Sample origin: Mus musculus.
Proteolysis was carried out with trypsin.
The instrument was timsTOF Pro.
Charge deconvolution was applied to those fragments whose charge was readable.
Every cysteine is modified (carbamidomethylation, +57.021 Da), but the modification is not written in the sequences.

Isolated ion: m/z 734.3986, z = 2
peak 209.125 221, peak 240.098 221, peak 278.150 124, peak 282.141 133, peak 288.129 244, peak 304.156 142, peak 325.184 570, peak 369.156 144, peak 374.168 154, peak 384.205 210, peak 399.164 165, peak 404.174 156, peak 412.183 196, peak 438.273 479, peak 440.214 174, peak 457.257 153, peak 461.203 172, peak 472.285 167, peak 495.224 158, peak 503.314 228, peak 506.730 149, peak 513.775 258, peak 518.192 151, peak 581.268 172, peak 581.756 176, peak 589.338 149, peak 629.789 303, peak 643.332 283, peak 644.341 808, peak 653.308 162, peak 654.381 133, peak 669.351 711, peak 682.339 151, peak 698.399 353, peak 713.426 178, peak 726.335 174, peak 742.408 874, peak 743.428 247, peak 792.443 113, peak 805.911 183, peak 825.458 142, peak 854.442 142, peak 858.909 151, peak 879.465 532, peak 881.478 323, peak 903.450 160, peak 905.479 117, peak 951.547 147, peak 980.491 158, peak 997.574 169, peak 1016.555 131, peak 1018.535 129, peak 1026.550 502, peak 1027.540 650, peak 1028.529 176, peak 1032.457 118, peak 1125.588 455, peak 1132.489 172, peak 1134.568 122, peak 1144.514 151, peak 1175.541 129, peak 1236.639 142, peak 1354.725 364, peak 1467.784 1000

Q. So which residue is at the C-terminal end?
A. Arginine (R).

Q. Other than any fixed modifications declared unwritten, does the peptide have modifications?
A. No, none to report.

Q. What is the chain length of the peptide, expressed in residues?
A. 12 residues.

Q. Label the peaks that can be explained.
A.
- y2, 304.156
- b3-18, 325.184
- y8^2+, 513.775
- b5, 589.338
- y5, 643.332
- y11-17^2+, 669.351
- y6, 742.408
- b7, 825.458
- y7, 879.465
- b8-17, 905.479
- y8, 1026.550
- y9, 1125.588
- y10-17, 1236.639
- y11, 1354.725
- parent, 1467.784

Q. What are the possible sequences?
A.
1. ITQVFHVPLEER (confidence 0.99)

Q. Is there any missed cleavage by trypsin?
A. The peptide contains none.

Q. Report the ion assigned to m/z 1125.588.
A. m/z 1125.588 is identified as y9, representing the last 9 residues (VFHVPLEER), charge 1+.